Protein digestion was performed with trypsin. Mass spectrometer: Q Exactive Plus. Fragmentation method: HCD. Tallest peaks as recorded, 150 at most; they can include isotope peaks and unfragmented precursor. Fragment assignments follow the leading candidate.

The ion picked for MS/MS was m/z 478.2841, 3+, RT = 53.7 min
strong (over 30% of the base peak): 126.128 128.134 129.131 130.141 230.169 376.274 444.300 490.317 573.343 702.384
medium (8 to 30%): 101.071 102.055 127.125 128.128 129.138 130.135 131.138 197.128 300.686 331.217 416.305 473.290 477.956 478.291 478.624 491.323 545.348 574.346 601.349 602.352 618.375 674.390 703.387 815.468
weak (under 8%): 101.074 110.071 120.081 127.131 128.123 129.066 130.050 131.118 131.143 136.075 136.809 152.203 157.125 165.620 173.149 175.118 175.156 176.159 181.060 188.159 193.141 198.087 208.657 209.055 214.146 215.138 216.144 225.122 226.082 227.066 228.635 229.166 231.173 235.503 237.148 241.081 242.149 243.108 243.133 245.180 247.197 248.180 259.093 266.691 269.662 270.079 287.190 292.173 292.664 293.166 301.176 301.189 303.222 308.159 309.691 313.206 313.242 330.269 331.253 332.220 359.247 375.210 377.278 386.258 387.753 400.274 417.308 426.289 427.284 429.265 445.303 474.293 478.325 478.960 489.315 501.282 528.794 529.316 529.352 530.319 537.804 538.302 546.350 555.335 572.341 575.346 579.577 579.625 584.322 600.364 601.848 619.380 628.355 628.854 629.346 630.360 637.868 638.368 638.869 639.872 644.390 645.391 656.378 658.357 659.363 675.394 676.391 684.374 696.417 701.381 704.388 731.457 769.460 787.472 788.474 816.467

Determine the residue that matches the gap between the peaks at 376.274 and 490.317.
The observed gap, 114.043, agrees with the residue mass of asparagine (N), 114.043.

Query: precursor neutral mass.
1431.830 Da [(m/z − 1.00728) × 3].

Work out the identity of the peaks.
y1 +K[TMT6plex]: 376.274
y2 +N: 490.317
y3 +Q: 618.375
y3(2+): 309.691
y4 +L: 731.457
b1 +[TMT6plex]-T: 331.217
b2 +I: 444.300
b3 +E: 573.343
b4 +E: 702.384
b5 +L: 815.468
y1-NH3: 359.247
y2-NH3: 473.290
y2-NH3(2+): 237.148
y3-H2O: 600.364
y3-NH3: 601.349
y3-NH3(2+): 301.176
b2-H2O: 426.289
b3-H2O: 555.335
b4-H2O: 684.374
a1: 303.222
a2: 416.305
a3: 545.348
a4: 674.390
a5: 787.472
int IE-CO: 215.138
int IE-H2O: 225.122
int EE-H2O: 241.081
int LQ: 242.149
int QN: 243.108
int IE: 243.133
int EE: 259.093
Q immonium: 101.071
E immonium: 102.055
whole tag: 230.169
reporter: 126.128
reporter: 127.125
reporter: 127.131
reporter: 128.123
reporter: 128.128
reporter: 128.134
reporter: 129.131
reporter: 129.138
reporter: 130.135
reporter: 130.141
reporter: 131.138
reporter: 131.143
whole tag 13C: 231.173
b1 13C: 332.220
y1 13C: 377.278
a2 13C: 417.308
b2 13C: 445.303
y2-NH3 13C: 474.293
y2 13C: 491.323
a3 13C: 546.350
b3 13C: 574.346
b3 13C2: 575.346
y3-NH3 13C: 602.352
y3 13C: 619.380
a4 13C: 675.394
a4 13C2: 676.391
b4 13C: 703.387
b4 13C2: 704.388
a5 13C: 788.474
b5 13C: 816.467

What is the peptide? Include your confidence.
* [TMT6plex]-TIEELQNK[TMT6plex] 99%

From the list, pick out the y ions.
y1, y2, y3 and y4.